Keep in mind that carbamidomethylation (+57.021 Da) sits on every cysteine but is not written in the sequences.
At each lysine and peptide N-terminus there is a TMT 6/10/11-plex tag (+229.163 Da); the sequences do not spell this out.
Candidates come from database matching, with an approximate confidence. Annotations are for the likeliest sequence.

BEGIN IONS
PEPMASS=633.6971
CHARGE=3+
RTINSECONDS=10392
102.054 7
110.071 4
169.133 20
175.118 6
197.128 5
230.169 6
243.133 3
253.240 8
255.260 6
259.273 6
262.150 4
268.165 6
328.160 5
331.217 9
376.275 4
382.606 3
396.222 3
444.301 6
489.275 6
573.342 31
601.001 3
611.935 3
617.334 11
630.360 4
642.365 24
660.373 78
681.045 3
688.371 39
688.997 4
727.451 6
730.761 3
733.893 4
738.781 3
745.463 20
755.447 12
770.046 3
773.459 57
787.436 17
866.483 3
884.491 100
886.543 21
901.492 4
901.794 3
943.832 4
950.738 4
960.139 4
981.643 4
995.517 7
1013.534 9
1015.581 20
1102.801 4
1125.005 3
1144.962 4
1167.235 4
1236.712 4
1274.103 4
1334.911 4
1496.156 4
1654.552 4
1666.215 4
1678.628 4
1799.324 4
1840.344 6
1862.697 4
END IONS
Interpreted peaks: 102.054 imm E; 169.133 int. PV-CO; 175.118 y1; 197.128 int. PV; 230.169 cleaved tag; 243.133 int. IE; 262.150 y2; 268.165 int. PVA; 328.160 int. AQQ; 331.217 b1; 396.222 int. PVAQ; 444.301 b2; 489.275 y4; 573.342 b3; 617.334 y5; 642.365 b4-H2O; 660.373 b4; 688.371 y6; 745.463 a5; 755.447 b5-H2O; 773.459 b5; 787.436 y7; 866.483 y8-H2O; 884.491 y8; 886.543 b6; 995.517 y9-H2O; 1013.534 y9; 1015.581 b7
Rank 1: TIESILEPVAQQVSR (confidence 99%)
PTMs: only the fixed ones; Formula: C80[13C]4H144N21[15N]O27; Mass error: +1.0 ppm; Bonds covered: 13 of 14; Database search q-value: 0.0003

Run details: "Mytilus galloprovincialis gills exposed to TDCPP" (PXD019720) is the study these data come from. Organism of origin: Mytilus galloprovincialis. Recorded for this sample: run type: fraction series; material: gills; mixed conditions: control, solvent control (acetone) and TDCPP 10 µg/L at 7 and 28 days; extract: high pH reversed-phase peptide fraction; fraction: fraction 5. Digest: trypsin. Spectra were acquired on LTQ Orbitrap Elite.